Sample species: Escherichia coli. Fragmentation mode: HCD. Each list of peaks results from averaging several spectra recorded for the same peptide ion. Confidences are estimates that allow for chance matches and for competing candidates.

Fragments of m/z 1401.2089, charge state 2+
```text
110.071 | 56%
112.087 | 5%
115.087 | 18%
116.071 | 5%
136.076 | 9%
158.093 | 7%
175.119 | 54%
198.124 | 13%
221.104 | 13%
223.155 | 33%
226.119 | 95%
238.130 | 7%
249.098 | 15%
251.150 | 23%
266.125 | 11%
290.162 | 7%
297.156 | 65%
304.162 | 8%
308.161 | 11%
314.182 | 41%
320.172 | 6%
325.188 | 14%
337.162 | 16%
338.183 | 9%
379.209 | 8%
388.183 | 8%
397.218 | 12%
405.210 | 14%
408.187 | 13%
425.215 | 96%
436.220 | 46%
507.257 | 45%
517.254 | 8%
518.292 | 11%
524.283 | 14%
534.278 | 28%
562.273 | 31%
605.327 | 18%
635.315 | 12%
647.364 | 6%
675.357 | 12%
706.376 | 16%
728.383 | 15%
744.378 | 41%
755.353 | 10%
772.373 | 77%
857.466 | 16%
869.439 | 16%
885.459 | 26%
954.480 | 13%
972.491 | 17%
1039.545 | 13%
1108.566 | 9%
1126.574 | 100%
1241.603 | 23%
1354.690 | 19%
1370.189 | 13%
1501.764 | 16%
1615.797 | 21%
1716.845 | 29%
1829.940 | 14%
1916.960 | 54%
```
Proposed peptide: Q(-17.03)VPQAQHISLTNFLDSGLYTSLTER (confidence 99%)
PTMs: cyclisation to pyroglutamate on Q1 | Chemical formula: C124H193N33O41 | Matched intensity: 86% | Protein: PTS system mannitol-specific EIICBA component (mtlA, P00550) | Position in protein: 440-464 | Taxon: Escherichia coli | Order not fixed by the main ion series: Q1-P3, G17-L18
Fragment assignments:
  175.12 y1+ +R
  304.16 y2+ +E
  405.21 y3+ +T
  518.29 y4+ +L
  605.33 y5+ +S
  706.38 y6+ +T
  869.44 y7+ +Y
  1039.55 y9+ +GL
  1126.57 y10+ +S
  1241.60 y11+ +D
  1354.69 y12+ +L
  1501.76 y13+ +F
  1615.80 y14+ +N
  1716.85 y15+ +T
  1829.94 y16+ +L
  1916.96 y17+ +S
  308.16 b3+ +Q(-17.03)VP
  436.22 b4+ +Q
  507.26 b5+ +A
  635.32 b6+ +Q
  772.37 b7+ +H
  885.46 b8+ +I
  972.49 b9+ +S
  158.09 y1-NH3+
  388.18 y3-NH3+
  1108.57 y10-H2O+
  755.35 b7-NH3+
  954.48 b9-H2O+
  744.38 a7+
  857.47 a8+
  198.12 internal PQ-CO
  223.16 internal HI-CO
  226.12 internal PQ
  238.13 internal QH-CO
  251.15 internal HI
  266.13 internal QH
  297.16 internal PQA
  320.17 internal HIS-H2O
  325.19 internal VPQ
  337.16 internal AQH
  338.18 internal HIS
  379.21 internal QHI
  425.22 internal PQAQ
  562.27 internal PQAQH
  675.36 internal PQAQHI
  110.07 imm. H
  112.09 imm. R-NH3
  136.08 imm. Y